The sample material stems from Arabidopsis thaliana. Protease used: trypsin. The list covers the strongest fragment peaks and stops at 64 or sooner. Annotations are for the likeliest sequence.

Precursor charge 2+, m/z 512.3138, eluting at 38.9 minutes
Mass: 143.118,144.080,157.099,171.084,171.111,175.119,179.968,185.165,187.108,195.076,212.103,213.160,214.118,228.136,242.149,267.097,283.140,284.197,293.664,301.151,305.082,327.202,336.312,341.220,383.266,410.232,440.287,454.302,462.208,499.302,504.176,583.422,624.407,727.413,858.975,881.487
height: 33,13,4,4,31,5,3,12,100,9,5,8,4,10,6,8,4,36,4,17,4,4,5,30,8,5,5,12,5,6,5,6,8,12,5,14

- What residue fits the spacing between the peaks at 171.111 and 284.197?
  Gap 113.086: leucine or isoleucine (L/I), residue mass 113.084.

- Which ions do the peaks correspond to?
  143.118 (a2); 171.111 (b2); 185.165 (internal VL-CO); 187.108 (y2); 212.103 (internal NP); 213.160 (internal VL); 214.118 (internal VN); 228.136 (internal VQ); 242.149 (internal QI); 283.140 (y3-H2O); 284.197 (b3); 301.151 (y3); 327.202 (internal IVN); 341.220 (internal LVQ); 383.266 (b4); 440.287 (internal VLVQ); 454.302 (internal LVQI); 624.407 (b6)

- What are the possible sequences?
  AVLVQIVNPA (very high)

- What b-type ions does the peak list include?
  b2, b3, b4 and b6.